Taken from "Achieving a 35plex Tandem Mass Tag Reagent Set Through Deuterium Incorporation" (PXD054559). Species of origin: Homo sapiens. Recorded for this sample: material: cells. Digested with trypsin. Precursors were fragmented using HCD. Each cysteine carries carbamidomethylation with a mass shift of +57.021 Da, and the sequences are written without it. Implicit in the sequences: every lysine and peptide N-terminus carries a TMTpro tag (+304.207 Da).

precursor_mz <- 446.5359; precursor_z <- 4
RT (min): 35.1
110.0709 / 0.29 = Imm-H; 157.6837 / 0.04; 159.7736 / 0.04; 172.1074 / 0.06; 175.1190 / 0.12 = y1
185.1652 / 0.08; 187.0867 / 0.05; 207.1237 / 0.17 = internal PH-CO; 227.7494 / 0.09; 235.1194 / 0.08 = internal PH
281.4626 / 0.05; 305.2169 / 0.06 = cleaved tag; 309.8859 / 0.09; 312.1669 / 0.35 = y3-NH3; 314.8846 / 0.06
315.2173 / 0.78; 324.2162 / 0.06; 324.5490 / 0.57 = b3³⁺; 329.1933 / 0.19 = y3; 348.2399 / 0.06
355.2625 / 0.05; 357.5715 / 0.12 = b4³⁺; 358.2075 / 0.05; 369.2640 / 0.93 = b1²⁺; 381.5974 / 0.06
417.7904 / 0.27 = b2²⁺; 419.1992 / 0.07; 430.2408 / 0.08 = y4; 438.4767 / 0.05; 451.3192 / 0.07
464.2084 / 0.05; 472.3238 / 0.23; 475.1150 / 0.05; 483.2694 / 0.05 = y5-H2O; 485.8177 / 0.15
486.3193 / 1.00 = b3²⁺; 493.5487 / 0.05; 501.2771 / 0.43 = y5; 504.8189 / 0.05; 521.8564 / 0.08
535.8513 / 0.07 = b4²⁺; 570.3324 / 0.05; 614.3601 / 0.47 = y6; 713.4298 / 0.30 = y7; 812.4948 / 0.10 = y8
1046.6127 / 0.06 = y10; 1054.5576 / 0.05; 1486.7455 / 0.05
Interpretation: KPHVVIATPGR [99%]
Modifications: only the fixed ones
Error: +1.1 ppm
Share of listed intensity explained: 69%
Backbone bonds with an ion: 9 of 10
Order not fixed by the main ion series: P9-G10